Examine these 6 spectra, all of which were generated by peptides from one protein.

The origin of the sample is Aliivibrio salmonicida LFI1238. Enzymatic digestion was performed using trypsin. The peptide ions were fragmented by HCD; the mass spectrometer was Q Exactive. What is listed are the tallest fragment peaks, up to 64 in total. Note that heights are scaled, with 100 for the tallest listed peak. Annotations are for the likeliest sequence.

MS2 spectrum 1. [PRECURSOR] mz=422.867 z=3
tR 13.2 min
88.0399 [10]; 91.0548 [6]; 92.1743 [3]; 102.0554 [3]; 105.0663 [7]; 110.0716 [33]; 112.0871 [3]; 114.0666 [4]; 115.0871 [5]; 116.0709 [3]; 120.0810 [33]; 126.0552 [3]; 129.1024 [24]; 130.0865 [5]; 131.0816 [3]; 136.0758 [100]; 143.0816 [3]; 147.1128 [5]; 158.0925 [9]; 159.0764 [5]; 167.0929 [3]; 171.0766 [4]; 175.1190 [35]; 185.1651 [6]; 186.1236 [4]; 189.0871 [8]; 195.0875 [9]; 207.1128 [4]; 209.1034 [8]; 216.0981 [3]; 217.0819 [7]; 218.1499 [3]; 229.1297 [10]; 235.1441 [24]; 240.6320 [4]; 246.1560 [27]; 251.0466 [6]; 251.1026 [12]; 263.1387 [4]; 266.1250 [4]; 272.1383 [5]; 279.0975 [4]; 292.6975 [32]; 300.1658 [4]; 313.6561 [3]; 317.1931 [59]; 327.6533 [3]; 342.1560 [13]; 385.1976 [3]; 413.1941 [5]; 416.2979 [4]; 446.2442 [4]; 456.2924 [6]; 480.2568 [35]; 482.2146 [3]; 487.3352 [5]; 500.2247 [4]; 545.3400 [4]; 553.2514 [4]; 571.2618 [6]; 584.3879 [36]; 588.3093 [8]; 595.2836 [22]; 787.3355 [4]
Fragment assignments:
| m/z | ion |
|---|---|
| 175.1190 | y(1)+ |
| 246.1560 | y(2)+ |
| 317.1931 | y(3)+ |
| 480.2568 | y(4)+ |
| 240.6320 | y(4)++ |
| 595.2836 | y(5)+ |
| 342.1560 | b(3)+ |
| 413.1941 | b(4)+ |
| 500.2247 | b(5)+ |
| 571.2618 | b(6)+ |
| 787.3355 | b(8)+ |
| 158.0925 | y(1)-NH3+ |
| 229.1297 | y(2)-NH3+ |
| 300.1658 | y(3)-NH3+ |
| 482.2146 | b(5)-H2O+ |
| 553.2514 | b(6)-H2O+ |
| 327.6533 | b(7)-H2O++ |
| 385.1976 | a(4)+ |
| 115.0871 | AA-CO internal |
| 131.0816 | AS-CO internal |
| 143.0816 | AA internal |
| 159.0764 | AS internal |
| 167.0929 | GH-CO internal |
| 189.0871 | TD-CO internal |
| 195.0875 | GH internal |
| 209.1034 | HA internal |
| 217.0819 | TD internal |
| 251.1026 | DY-CO internal |
| 266.1250 | GHA internal |
| 279.0975 | DY internal |
| 88.0399 | immonium D |
| 110.0716 | immonium H |
| 112.0871 | immonium R-NH3 |
| 120.0810 | immonium F |
| 136.0758 | immonium Y |
Proposed sequence: FGHASATDYAAR (near certain)

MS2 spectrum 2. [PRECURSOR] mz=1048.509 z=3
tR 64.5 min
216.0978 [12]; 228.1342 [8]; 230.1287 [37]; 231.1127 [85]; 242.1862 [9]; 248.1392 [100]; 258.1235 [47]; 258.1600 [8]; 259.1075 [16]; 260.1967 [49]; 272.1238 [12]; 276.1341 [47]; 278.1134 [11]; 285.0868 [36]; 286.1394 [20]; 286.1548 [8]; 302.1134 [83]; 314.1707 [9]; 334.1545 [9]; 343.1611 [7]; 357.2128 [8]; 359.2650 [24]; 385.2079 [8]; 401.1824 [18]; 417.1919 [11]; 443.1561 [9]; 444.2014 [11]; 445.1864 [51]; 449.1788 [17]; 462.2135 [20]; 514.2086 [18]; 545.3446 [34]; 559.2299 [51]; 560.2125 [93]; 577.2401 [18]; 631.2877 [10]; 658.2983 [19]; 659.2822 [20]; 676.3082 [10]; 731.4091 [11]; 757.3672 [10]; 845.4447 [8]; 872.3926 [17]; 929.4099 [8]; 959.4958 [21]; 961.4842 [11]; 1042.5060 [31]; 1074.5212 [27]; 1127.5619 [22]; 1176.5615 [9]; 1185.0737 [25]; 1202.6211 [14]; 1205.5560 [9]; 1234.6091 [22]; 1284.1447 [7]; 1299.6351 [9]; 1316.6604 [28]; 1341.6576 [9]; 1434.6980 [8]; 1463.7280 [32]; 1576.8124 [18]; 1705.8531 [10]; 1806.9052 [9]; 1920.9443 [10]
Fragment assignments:
| m/z | ion |
|---|---|
| 260.1967 | y(2)+ |
| 359.2650 | y(3)+ |
| 545.3446 | y(4)+ |
| 731.4091 | y(6)+ |
| 845.4447 | y(7)+ |
| 959.4958 | y(8)+ |
| 1074.5212 | y(9)+ |
| 1202.6211 | y(10)+ |
| 1316.6604 | y(11)+ |
| 1463.7280 | y(12)+ |
| 1576.8124 | y(13)+ |
| 1705.8531 | y(14)+ |
| 1806.9052 | y(15)+ |
| 1920.9443 | y(16)+ |
| 1042.5060 | y(17)++ |
| 1127.5619 | y(19)++ |
| 1185.0737 | y(20)++ |
| 1234.6091 | y(21)++ |
| 1284.1447 | y(22)++ |
| 1341.6576 | y(23)++ |
| 1434.6980 | y(24)++ |
| 276.1341 | b(2)+ |
| 462.2135 | b(3)+ |
| 577.2401 | b(4)+ |
| 676.3082 | b(5)+ |
| 242.1862 | y(2)-H2O+ |
| 1299.6351 | y(11)-NH3+ |
| 1176.5615 | y(20)-NH3++ |
| 258.1235 | b(2)-H2O+ |
| 259.1075 | b(2)-NH3+ |
| 444.2014 | b(3)-H2O+ |
| 445.1864 | b(3)-NH3+ |
| 559.2299 | b(4)-H2O+ |
| 560.2125 | b(4)-NH3+ |
| 658.2983 | b(5)-H2O+ |
| 659.2822 | b(5)-NH3+ |
| 757.3672 | b(6)-H2O+ |
| 872.3926 | b(7)-H2O+ |
| 929.4099 | b(8)-H2O+ |
| 1205.5560 | b(10)-H2O+ |
| 248.1392 | a(2)+ |
| 216.0978 | NT internal |
| 258.1600 | WV-CO internal |
| 272.1238 | VDG internal |
| 278.1134 | YN internal |
| 286.1394 | DGL internal |
| 286.1548 | WV internal |
| 302.1134 | WD internal |
| 314.1707 | DVV internal |
| 334.1545 | FW internal |
| 385.2079 | VDGL internal |
| 401.1824 | WDV internal |
| 449.1788 | FWD internal |
Proposed sequence: QFWDVVDGLYNTELFNKDNNGEWVLK (near certain)

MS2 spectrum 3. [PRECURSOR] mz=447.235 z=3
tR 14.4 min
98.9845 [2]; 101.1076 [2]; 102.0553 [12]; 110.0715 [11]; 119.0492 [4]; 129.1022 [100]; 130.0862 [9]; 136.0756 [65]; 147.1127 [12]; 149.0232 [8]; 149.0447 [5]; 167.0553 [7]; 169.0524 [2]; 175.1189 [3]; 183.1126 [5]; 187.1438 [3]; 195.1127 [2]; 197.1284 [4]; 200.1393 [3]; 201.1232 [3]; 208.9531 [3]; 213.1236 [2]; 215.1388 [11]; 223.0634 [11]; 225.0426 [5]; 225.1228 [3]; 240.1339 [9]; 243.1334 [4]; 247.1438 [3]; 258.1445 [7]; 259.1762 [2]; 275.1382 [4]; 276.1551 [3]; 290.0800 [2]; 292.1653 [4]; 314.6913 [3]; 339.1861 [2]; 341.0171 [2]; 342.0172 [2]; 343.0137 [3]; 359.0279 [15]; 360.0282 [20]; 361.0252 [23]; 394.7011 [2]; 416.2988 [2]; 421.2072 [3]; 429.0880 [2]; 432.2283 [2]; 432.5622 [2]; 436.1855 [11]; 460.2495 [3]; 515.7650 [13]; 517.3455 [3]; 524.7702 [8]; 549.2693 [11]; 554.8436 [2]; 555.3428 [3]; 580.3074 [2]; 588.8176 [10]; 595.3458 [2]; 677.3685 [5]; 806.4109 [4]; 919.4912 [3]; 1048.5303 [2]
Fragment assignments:
| m/z | ion |
|---|---|
| 147.1127 | y(1)+ |
| 276.1551 | y(2)+ |
| 436.1855 | y(3)+ |
| 549.2693 | y(4)+ |
| 275.1382 | y(4)++ |
| 677.3685 | y(5)+ |
| 339.1861 | y(5)++ |
| 806.4109 | y(6)+ |
| 919.4912 | y(7)+ |
| 460.2495 | y(7)++ |
| 1048.5303 | y(8)+ |
| 524.7702 | y(8)++ |
| 588.8176 | y(9)++ |
| 292.1653 | b(2)+ |
| 421.2072 | b(3)+ |
| 129.1022 | y(1)-H2O+ |
| 130.0862 | y(1)-NH3+ |
| 258.1445 | y(2)-H2O+ |
| 394.7011 | y(6)-H2O++ |
| 515.7650 | y(8)-H2O++ |
| 580.3074 | y(9)-NH3++ |
| 101.1076 | immonium K |
| 102.0553 | immonium E |
| 136.0756 | immonium Y |
Proposed sequence: YKELEKLC(+57.02)EK (near certain)

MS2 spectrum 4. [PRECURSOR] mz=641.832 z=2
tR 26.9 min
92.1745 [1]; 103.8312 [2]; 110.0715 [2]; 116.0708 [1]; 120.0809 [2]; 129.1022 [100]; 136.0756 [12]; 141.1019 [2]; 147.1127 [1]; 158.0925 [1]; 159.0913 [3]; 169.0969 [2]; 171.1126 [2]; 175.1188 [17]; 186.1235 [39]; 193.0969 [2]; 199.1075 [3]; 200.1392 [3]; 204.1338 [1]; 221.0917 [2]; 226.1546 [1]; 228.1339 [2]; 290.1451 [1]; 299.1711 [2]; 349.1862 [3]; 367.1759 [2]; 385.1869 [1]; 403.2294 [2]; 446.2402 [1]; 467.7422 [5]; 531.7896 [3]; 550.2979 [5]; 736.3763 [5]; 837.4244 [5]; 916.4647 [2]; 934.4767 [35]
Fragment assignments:
| m/z | ion |
|---|---|
| 175.1188 | y(1)+ |
| 290.1451 | y(2)+ |
| 403.2294 | y(3)+ |
| 550.2979 | y(4)+ |
| 736.3763 | y(5)+ |
| 837.4244 | y(6)+ |
| 934.4767 | y(7)+ |
| 467.7422 | y(7)++ |
| 531.7896 | y(8)++ |
| 221.0917 | b(2)+ |
| 349.1862 | b(3)+ |
| 446.2402 | b(4)+ |
| 158.0925 | y(1)-NH3+ |
| 916.4647 | y(7)-H2O+ |
| 193.0969 | a(2)+ |
| 367.1759 | PTW-H2O internal |
| 385.1869 | PTW internal |
| 120.0809 | immonium F |
| 136.0756 | immonium Y |
| 159.0913 | immonium W |
Proposed sequence: YGKPTWFIDR (near certain)

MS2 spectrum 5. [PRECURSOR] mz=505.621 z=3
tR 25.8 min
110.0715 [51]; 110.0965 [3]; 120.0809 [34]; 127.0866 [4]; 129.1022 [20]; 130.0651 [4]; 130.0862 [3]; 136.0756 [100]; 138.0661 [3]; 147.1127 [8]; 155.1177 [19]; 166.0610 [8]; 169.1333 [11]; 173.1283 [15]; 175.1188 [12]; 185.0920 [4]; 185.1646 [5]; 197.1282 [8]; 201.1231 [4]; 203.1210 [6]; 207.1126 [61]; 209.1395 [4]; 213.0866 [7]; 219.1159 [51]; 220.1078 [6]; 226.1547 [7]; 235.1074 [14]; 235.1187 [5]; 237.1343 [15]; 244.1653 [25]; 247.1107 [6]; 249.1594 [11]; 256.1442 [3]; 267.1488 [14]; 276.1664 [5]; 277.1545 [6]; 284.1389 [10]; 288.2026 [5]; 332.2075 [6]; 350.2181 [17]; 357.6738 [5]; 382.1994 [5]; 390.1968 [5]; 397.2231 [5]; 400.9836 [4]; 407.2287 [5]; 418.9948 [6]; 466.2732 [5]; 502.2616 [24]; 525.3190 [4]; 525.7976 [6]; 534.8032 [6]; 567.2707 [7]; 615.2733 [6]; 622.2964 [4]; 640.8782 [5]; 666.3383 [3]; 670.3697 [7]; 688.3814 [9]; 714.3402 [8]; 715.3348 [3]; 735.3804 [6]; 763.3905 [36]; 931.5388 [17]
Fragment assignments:
| m/z | ion |
|---|---|
| 147.1127 | y(1)+ |
| 244.1653 | y(2)+ |
| 407.2287 | y(3)+ |
| 931.5388 | y(7)+ |
| 466.2732 | y(7)++ |
| 534.8032 | y(8)++ |
| 640.8782 | y(10)++ |
| 235.1074 | b(2)+ |
| 129.1022 | y(1)-H2O+ |
| 130.0862 | y(1)-NH3+ |
| 226.1547 | y(2)-H2O+ |
| 207.1126 | a(2)+ |
| 350.2181 | LVH internal |
| 397.2231 | PWL internal |
| 525.3190 | PWLK internal |
| 688.3814 | PWLKY internal |
| 110.0715 | immonium H |
| 136.0756 | immonium Y |
Proposed sequence: AYLVHPWLKYPK (near certain)

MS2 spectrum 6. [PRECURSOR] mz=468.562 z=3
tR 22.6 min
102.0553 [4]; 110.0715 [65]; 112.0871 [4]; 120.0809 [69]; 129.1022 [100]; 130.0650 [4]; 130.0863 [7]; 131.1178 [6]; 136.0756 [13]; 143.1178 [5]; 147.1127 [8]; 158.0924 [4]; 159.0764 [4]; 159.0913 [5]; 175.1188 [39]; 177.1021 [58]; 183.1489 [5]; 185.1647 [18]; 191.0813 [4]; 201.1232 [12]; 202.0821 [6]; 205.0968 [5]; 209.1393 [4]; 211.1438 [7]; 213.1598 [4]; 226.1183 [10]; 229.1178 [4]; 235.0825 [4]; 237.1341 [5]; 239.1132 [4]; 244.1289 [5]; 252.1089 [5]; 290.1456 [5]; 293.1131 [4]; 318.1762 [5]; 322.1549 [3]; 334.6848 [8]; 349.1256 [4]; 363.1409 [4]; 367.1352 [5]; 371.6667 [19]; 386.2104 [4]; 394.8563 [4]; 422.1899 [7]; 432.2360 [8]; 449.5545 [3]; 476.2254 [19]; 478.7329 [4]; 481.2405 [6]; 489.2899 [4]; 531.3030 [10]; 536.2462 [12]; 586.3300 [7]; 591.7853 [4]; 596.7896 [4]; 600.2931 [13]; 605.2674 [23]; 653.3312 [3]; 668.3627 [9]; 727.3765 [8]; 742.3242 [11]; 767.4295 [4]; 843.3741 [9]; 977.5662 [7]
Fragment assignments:
| m/z | ion |
|---|---|
| 175.1188 | y(1)+ |
| 290.1456 | y(2)+ |
| 476.2254 | y(3)+ |
| 605.2674 | y(4)+ |
| 742.3242 | y(5)+ |
| 371.6667 | y(5)++ |
| 843.3741 | y(6)+ |
| 422.1899 | y(6)++ |
| 478.7329 | y(7)++ |
| 536.2462 | y(8)++ |
| 600.2931 | y(9)++ |
| 449.5545 | y(10)+++ |
| 205.0968 | b(2)+ |
| 158.0924 | y(1)-NH3+ |
| 591.7853 | y(9)-NH3++ |
| 177.1021 | a(2)+ |
| 201.1232 | DL-CO internal |
| 229.1178 | DL internal |
| 239.1132 | TH internal |
| 244.1289 | KD internal |
| 481.2405 | LTHE internal |
| 102.0553 | immonium E |
| 110.0715 | immonium H |
| 112.0871 | immonium R-NH3 |
| 120.0809 | immonium F |
| 159.0913 | immonium W |
Proposed sequence: GFKDLTHEWDR (near certain)

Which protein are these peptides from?
Putative outer membrane protein (VSAL_I0165, B6EPC2).

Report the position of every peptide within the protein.
YKELEKLCEK (42-51), YGKPTWFIDR (139-148), GFKDLTHEWDR (252-262), AYLVHPWLKYPK (276-287), FGHASATDYAAR (288-299), QFWDVVDGLYNTELFNKDNNGEWVLK (340-365).

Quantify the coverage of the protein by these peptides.
covered=81; length=367 residues; coverage=22%